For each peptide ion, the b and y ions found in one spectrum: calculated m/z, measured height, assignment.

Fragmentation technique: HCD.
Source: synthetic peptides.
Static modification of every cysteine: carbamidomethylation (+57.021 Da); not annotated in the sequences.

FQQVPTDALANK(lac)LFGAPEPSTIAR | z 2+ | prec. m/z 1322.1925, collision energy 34
175.119 : 11 = y1, 246.156 : 7 = y2, 276.134 : 76 = b2, 359.240 : 4 = y3, 404.193 : 87 = b3, 460.288 : 4 = y4
503.261 : 13 = b4, 644.373 : 59 = y6, 773.415 : 4 = y7, 870.468 : 100 = y8, 887.426 : 2 = b8, 941.505 : 20 = y9
998.527 : 57 = y10, 1000.510 : 6 = b9, 1071.547 : 3 = b10, 1145.595 : 50 = y11, 1258.679 : 35 = y12, 1458.795 : 13 = y13
1572.838 : 18 = y14, 1643.875 : 21 = y15, 1645.858 : 6 = b14, 1756.959 : 6 = y16, 1827.996 : 13 = y17, 1943.023 : 4 = y18

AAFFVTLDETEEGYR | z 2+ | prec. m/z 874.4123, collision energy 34
143.081 : 6 = b2, 175.119 : 21 = y1, 290.150 : 45 = b3, 338.182 : 2 = y2, 395.204 : 20 = y3, 437.218 : 12 = b4
524.246 : 14 = y4, 536.287 : 1 = b5, 653.289 : 5 = y5, 754.337 : 17 = y6, 883.379 : 34 = y7, 998.406 : 50 = y8
1111.490 : 37 = y9, 1212.538 : 100 = y10, 1311.606 : 45 = y11, 1458.675 : 18 = y12

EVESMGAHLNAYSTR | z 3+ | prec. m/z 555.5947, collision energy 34
175.119 : 57 = y1, 229.118 : 17 = b2, 276.167 : 8 = y2, 299.153 : 4 = y5^2+, 363.199 : 28 = y3, 481.246 : 69 = y8^2+
516.765 : 10 = y9^2+, 526.262 : 28 = y4, 545.275 : 47 = y10^2+, 597.299 : 27 = y5, 610.796 : 24 = y11^2+, 654.312 : 49 = y12^2+
711.342 : 99 = y6, 718.833 : 33 = y13^2+, 824.426 : 100 = y7, 961.485 : 42 = y8, 1032.522 : 11 = y9, 1089.544 : 19 = y10

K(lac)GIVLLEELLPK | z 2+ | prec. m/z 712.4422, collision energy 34
147.113 : 6 = y1, 244.166 : 55 = y2, 258.145 : 51 = b2, 357.250 : 13 = y3, 371.229 : 100 = b3, 470.297 : 14 = b4
470.334 : 5 = y4, 583.381 : 6 = b5, 599.376 : 5 = y5, 696.465 : 2 = b6, 728.419 : 11 = y6, 825.508 : 2 = b7
841.503 : 19 = y7, 954.587 : 31 = y8, 1053.655 : 23 = y9, 1067.635 : 3 = b9, 1166.740 : 6 = y10, 1223.761 : 10 = y11

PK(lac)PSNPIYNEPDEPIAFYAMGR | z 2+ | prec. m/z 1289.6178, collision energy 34
175.119 : 13 = y1, 232.140 : 9 = y2, 298.176 : 87 = b2, 363.181 : 4 = y3, 395.229 : 6 = b3, 434.218 : 13 = y4
482.261 : 7 = b4, 596.304 : 18 = b5, 597.281 : 14 = y5, 693.357 : 5 = b6, 744.350 : 11 = y6, 806.441 : 3 = b7
815.387 : 14 = y7, 991.969 : 5 = y17^2+, 1025.524 : 44 = y9, 1141.033 : 5 = y20^2+, 1154.566 : 51 = y10, 1212.589 : 5 = b10
1269.593 : 4 = y11, 1366.646 : 100 = y12, 1495.689 : 14 = y13, 1609.732 : 39 = y14, 1772.795 : 30 = y15, 1982.932 : 27 = y17

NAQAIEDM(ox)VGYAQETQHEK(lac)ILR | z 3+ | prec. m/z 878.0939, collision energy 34
175.119 : 100 = y1, 186.087 : 41 = b2, 288.203 : 36 = y2, 314.146 : 99 = b3, 385.183 : 70 = b4, 401.287 : 28 = y3
601.403 : 20 = y4, 613.330 : 14 = y9^2+, 712.878 : 30 = y11^2+, 730.446 : 28 = y5, 822.921 : 45 = y13^2+, 867.505 : 39 = y6
872.455 : 23 = y14^2+, 995.563 : 23 = y7, 1096.611 : 46 = y8, 1124.549 : 15 = y18^2+, 1225.654 : 35 = y9, 1353.712 : 74 = y10
1424.749 : 80 = y11, 1587.812 : 20 = y12, 1644.834 : 46 = y13

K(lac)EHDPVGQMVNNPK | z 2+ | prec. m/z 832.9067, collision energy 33
147.113 : 8 = y1, 244.166 : 57 = y2, 330.166 : 7 = b2, 358.208 : 16 = y3, 467.225 : 35 = b3, 472.251 : 18 = y4
482.230 : 9 = b8^2+, 547.750 : 2 = b9^2+, 571.320 : 11 = y5, 582.252 : 76 = b4, 668.327 : 24 = y12^2+, 679.305 : 4 = b5
702.360 : 10 = y6, 778.373 : 19 = b6, 830.419 : 4 = y7, 835.394 : 4 = b7, 887.440 : 20 = y8, 963.453 : 19 = b8
986.509 : 6 = y9, 1083.562 : 100 = y10, 1094.494 : 21 = b9, 1193.562 : 9 = b10, 1198.589 : 23 = y11, 1307.605 : 13 = b11
1335.647 : 6 = y12, 1421.648 : 17 = b12

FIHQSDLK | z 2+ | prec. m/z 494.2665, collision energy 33
147.113 : 61 = y1, 260.197 : 100 = y2, 364.190 : 49 = y6^2+, 398.219 : 38 = b3, 420.732 : 10 = y7^2+, 462.256 : 16 = y4
590.314 : 27 = y5, 727.373 : 74 = y6, 728.336 : 30 = b6

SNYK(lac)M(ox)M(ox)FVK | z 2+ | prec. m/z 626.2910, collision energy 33
147.113 : 60 = y1, 202.082 : 100 = b2, 246.181 : 20 = y2, 365.146 : 15 = b3, 393.250 : 18 = y3, 444.222 : 6 = y6^2+
525.754 : 17 = y7^2+, 540.285 : 22 = y4, 565.262 : 4 = b4, 687.320 : 59 = y5, 712.297 : 2 = b5, 859.332 : 1 = b6
887.437 : 42 = y6, 1006.401 : 1 = b7, 1050.500 : 26 = y7

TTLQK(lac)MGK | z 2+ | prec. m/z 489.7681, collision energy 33
147.113 : 12 = y1, 203.103 : 100 = b2, 204.134 : 3 = y2, 444.245 : 1 = b4, 663.349 : 3 = y5, 776.433 : 3 = y6
877.481 : 1 = y7